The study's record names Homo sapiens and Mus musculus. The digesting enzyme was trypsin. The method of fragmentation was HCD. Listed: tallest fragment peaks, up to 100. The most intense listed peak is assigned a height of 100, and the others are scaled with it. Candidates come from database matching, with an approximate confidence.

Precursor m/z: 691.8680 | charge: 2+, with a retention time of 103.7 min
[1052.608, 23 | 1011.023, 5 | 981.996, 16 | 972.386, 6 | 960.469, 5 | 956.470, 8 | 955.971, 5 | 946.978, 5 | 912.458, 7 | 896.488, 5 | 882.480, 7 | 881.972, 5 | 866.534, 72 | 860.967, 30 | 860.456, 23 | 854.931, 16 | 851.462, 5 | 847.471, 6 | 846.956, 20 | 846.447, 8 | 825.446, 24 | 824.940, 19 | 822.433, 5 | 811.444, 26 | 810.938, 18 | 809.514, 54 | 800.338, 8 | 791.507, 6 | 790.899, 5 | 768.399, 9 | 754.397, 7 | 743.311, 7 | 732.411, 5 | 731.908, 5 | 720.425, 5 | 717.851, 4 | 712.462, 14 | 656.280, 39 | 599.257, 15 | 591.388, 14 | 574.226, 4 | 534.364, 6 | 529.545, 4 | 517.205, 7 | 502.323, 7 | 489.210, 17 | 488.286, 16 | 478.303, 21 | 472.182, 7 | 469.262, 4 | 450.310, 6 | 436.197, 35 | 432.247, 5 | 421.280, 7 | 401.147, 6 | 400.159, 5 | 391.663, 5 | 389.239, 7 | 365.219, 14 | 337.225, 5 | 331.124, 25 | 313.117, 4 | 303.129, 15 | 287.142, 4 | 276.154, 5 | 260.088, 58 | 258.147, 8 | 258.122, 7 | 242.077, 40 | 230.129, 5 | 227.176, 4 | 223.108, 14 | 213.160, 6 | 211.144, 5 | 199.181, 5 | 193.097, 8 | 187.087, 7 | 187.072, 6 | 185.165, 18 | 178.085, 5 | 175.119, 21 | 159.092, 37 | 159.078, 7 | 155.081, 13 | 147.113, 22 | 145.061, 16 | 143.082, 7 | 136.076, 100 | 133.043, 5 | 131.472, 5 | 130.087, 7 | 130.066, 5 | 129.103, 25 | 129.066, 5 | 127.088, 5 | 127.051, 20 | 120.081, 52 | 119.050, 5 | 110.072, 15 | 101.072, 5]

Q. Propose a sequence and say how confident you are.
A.
1) GSDAWGPPLLLEK | confident

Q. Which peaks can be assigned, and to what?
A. 127.05 is b2-18 | 129.10 is y1-18 | 130.09 is y1-17 | 145.06 is b2 | 147.11 is y1 | 159.09 is immonium W | 242.08 is b3-18 | 258.15 is y2-18 | 260.09 is b3 | 276.15 is y2 | 303.13 is a4 | 313.12 is b4-18 | 331.12 is b4 | 365.22 is int(GPPL) | 389.24 is y3 | 421.28 is int(PPLL) | 489.21 is a5 | 502.32 is y4 | 517.21 is b5 | 534.36 is int(PPLLL) | 574.23 is b6 | 712.46 is y6 | 791.51 is y7-18 | 809.51 is y7 | 866.53 is y8 | 1052.61 is y9

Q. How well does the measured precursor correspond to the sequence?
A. Calculated m/z: 691.8694; error: -2.0 ppm.